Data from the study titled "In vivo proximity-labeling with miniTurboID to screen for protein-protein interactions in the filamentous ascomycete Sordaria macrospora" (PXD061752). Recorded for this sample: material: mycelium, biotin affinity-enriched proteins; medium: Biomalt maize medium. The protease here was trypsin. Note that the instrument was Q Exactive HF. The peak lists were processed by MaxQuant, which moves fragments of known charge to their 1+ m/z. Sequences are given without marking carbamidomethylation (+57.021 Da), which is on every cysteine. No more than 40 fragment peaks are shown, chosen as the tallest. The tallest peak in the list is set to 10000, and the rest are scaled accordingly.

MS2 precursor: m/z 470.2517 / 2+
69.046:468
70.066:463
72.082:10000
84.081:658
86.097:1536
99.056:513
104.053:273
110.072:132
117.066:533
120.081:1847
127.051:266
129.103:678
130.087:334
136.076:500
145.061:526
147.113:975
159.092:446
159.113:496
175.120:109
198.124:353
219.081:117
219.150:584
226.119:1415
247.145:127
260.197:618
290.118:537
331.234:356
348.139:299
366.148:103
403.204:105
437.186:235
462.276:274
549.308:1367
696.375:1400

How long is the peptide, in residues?
Its length is 9 residues.

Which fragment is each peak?
147.11 = y1 +K | 260.20 = y2 +L | 331.23 = y3 +A | 462.28 = y4 +M | 549.31 = y5 +S | 696.38 = y6 +F | 145.06 = b2 +GS | 129.10 = y1-H2O | 130.09 = y1-NH3 | 127.05 = b2-H2O | 226.12 = b3-H2O | 117.07 = a2 | 219.08 = SM internal | 219.15 = VF-CO internal | 247.15 = VF internal | 290.12 = SMA internal | 348.14 = FSM-H2O internal | 366.15 = FSM internal | 403.20 = SMAL internal | 437.19 = FSMA internal | 72.08 = imm. V | 84.08 = imm. K-NH3 | 86.10 = imm. L/I | 104.05 = imm. M | 120.08 = imm. F

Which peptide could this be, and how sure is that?
* GSVFSMALK	high, 99%

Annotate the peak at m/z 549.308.
The ion at m/z 549.308 is y5, corresponding to the last 5 residues (SMALK), charge 1+.

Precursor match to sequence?
-0.7 ppm, based on a calculated m/z of 470.2520.

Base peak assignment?
m/z 72.082 represents imm. V, namely the immonium ion of valine.

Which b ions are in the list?
b2.